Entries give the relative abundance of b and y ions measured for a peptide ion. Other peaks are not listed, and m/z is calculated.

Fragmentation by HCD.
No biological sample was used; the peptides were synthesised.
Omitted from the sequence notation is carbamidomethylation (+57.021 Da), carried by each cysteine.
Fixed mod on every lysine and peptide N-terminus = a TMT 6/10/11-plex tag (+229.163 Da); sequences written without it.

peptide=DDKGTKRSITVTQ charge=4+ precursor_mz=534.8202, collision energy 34
147.076	65	y1
248.124	39	y2
345.197	12	b1
409.245	2	b3 2+
437.755	4	b4 2+
444.941	4	b6 3+
460.224	19	b2
496.975	5	b7 3+
559.686	28	y11 3+
563.680	5	b9 3+
597.363	30	b10 3+
598.028	32	y12 3+
630.386	35	b11 3+
660.396	100	y10 2+
664.068	47	b12 3+
895.541	5	b10 2+
896.538	2	y12 2+

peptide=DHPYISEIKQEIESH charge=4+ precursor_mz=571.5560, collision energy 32
156.077	35	y1
241.632	5	b2 2+
243.109	24	y2
290.158	6	b3 2+
345.197	16	b1
371.690	36	b4 2+
372.151	5	y3
428.232	15	b5 2+
471.748	6	b6 2+
482.256	100	b2
485.235	6	y4
514.629	11	b9 3+
536.269	11	b7 2+
550.301	14	y7 2+
557.315	9	b10 3+
592.811	3	b8 2+
600.330	21	b11 3+
601.323	47	y13 3+
606.843	12	y8 2+
614.278	2	y5
638.024	4	b12 3+
671.364	10	y9 2+
681.038	7	b13 3+
710.049	4	b14 3+
714.880	56	y10 2+
742.372	6	b4
771.422	56	y11 2+
852.954	15	y12 2+
855.456	2	b5
899.991	2	b11 2+
901.480	4	y13 2+

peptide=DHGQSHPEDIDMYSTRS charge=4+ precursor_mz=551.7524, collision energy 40
106.050	9	y1
241.632	6	b2 2+
262.151	4	y2
270.142	5	b3 2+
334.172	4	b4 2+
345.197	51	b1
363.199	36	y3
373.179	7	b8 3+
377.688	5	b5 2+
411.521	30	b9 3+
446.217	25	b6 2+
450.231	100	y4
482.256	10	b2
539.278	9	b3
559.265	19	b8 2+
613.294	66	y5
616.778	68	b9 2+
667.336	20	b4
673.320	5	b10 2+
730.834	60	b11 2+
744.334	20	y6
754.368	20	b5
859.361	10	y7
891.427	27	b6

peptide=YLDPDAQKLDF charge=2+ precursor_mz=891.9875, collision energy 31
393.234	18	b1
506.318	12	b2
621.345	100	b3
695.393	13	b8 2+
751.455	7	y4
751.935	12	b9 2+
809.448	52	b10 2+
833.424	22	b5
879.514	3	y5
904.461	3	b6
950.551	27	y6
1032.520	4	b7
1065.578	2	y7
1162.631	81	y8
1277.657	11	y9
1390.742	9	y10

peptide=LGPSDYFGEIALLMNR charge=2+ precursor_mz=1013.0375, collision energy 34
175.119	30	y1
289.162	8	y2
343.254	100	b1
400.276	52	b2
420.202	13	y3
497.328	1	b3
533.286	12	y4
584.361	7	b4
646.370	8	y5
699.387	89	b5
717.408	11	y6
830.492	15	y7
841.914	1	y15 2+
862.451	14	b6
959.534	3	y8
1009.519	12	b7
1016.556	14	y9
1066.541	5	b8
1163.624	9	y10
1195.583	20	b9
1308.667	6	b10
1326.688	30	y11
1379.704	7	b11
1441.714	2	y12
1492.788	5	b12
1605.873	2	b13
1625.799	6	y14
1682.821	11	y15

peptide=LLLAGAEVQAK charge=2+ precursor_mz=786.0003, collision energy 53
343.254	100	b1
376.276	12	y1
447.313	7	y2
456.338	41	b2
569.422	13	b3
575.371	2	y3
640.460	6	b4
697.481	8	b5
768.518	3	b6
897.561	2	b7

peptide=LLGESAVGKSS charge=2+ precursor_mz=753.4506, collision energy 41
343.254	100	b1
456.338	35	b2
513.360	21	b3
550.340	11	y3
607.361	44	y4
642.402	31	b4
657.413	5	b9 2+
700.929	2	b10 2+
706.430	17	y5
729.434	30	b5
777.467	9	y6
800.472	28	b6
864.499	12	y7
899.540	13	b7
956.561	6	b8
993.541	3	y8
1050.563	15	y9
1163.647	8	y10

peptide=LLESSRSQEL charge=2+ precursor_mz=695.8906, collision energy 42
132.102	22	y1
343.254	100	b1
456.338	47	b2
458.277	30	b6 2+
565.822	9	b8 2+
585.381	78	b3
630.343	21	b9 2+
672.413	44	b4
719.368	14	y6
759.445	32	b5
806.400	41	y7
935.443	59	y8
1048.527	58	y9

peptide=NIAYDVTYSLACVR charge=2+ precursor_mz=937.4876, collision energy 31
175.119	36	y1
274.187	7	y2
344.213	94	b1
434.218	5	y3
457.297	91	b2
505.255	10	y4
528.334	75	b3
618.339	8	y5
691.398	33	b4
705.371	14	y6
806.425	100	b5
868.435	15	y7
905.493	45	b6
969.482	28	y8
1006.541	19	b7
1068.551	68	y9
1169.604	6	b8
1183.578	30	y10
1256.636	6	b9
1346.641	25	y11
1369.720	3	b10
1417.678	33	y12
1440.757	5	b11
1530.762	11	y13

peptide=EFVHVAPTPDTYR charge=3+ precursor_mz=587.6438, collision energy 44
175.119	10	y1
326.158	3	y5 2+
338.182	3	y2
359.213	17	b1
371.708	26	b4 2+
439.230	25	y3
505.287	3	b7 2+
506.281	56	b2
554.257	2	y4
604.337	5	b9 2+
605.350	100	b3
651.310	17	y5
742.409	14	b4
752.357	3	y6
841.477	2	b5
849.410	22	y7
920.447	15	y8
1019.516	4	y9

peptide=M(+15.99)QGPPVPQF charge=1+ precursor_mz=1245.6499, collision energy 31
377.206	13	b1
391.198	46	y3
505.264	18	b2
562.286	41	b3
659.338	19	b4
684.372	87	y6
741.393	8	y7
756.391	4	b5
855.460	100	b6
869.452	3	y8
1080.571	10	b8

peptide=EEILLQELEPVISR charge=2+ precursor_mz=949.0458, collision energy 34
175.119	19	y1
262.151	13	y2
359.213	35	b1
375.235	7	y3
474.303	2	y4
488.255	66	b2
571.356	100	y5
601.339	62	b3
700.399	15	y6
714.424	70	b4
813.483	28	y7
827.508	47	b5
942.525	21	y8
955.566	28	b6
1070.584	26	y9
1084.609	25	b7
1183.668	31	y10
1197.693	13	b8
1296.752	22	y11
1326.735	23	b9
1409.836	10	y12
1522.857	2	b11
1538.879	7	y13

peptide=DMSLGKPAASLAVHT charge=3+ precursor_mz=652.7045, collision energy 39
120.066	1	y1
257.124	60	y2
345.197	29	b1
356.193	4	y3
427.230	2	y4
476.238	8	b2
545.820	73	b6 2+
563.270	12	b3
594.347	3	b7 2+
629.865	28	b8 2+
665.384	44	b9 2+
676.354	8	b4
708.900	100	b10 2+
733.375	5	b5
765.442	63	b11 2+
800.960	59	b12 2+
850.495	7	b13 2+
1090.633	3	b6
1416.792	1	b10